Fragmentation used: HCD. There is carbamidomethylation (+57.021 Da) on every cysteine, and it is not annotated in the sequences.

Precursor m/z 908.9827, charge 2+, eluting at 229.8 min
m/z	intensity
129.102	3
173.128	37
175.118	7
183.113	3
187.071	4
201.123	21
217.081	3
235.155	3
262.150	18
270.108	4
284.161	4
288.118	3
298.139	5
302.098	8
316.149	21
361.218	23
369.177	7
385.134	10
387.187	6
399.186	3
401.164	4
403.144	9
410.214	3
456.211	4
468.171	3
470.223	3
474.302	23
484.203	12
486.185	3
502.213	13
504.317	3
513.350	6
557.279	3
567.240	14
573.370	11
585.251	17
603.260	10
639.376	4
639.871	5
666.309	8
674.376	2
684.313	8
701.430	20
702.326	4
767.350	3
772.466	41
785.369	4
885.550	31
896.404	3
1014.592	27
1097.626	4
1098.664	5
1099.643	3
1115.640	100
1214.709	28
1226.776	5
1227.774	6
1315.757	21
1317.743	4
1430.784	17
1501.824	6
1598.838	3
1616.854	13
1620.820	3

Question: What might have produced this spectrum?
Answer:
- TVDADTVTELAQVIVSR | very strong, 99%

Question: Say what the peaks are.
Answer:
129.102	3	n/a
173.128	37	a2
175.118	7	y1
183.113	3	b2-H2O
187.071	4	internal-DA
201.123	21	b2
217.081	3	internal-DT
235.155	3	n/a
262.150	18	y2
270.108	4	internal-ADT-H2O
284.161	4	n/a
288.118	3	internal-ADT
298.139	5	b3-H2O
302.098	8	internal-DAD
316.149	21	b3
361.218	23	y3
369.177	7	b4-H2O
385.134	10	n/a
387.187	6	b4
399.186	3	n/a
401.164	4	internal-VDAD
403.144	9	internal-DADT
410.214	3	n/a
456.211	4	n/a
468.171	3	n/a
470.223	3	n/a
474.302	23	y4
484.203	12	b5-H2O
486.185	3	n/a
502.213	13	b5
504.317	3	n/a
513.350	6	n/a
557.279	3	n/a
567.240	14	n/a
573.370	11	y5
585.251	17	b6-H2O
603.260	10	b6
639.376	4	n/a
639.871	5	n/a
666.309	8	n/a
674.376	2	n/a
684.313	8	b7-H2O
701.430	20	y6
702.326	4	b7
767.350	3	n/a
772.466	41	y7
785.369	4	b8-H2O
885.550	31	y8
896.404	3	n/a
1014.592	27	y9
1097.626	4	y10-H2O
1098.664	5	n/a
1099.643	3	n/a
1115.640	100	y10
1214.709	28	y11
1226.776	5	n/a
1227.774	6	n/a
1315.757	21	y12
1317.743	4	n/a
1430.784	17	y13
1501.824	6	y14
1598.838	3	y15-H2O
1616.854	13	y15
1620.820	3	n/a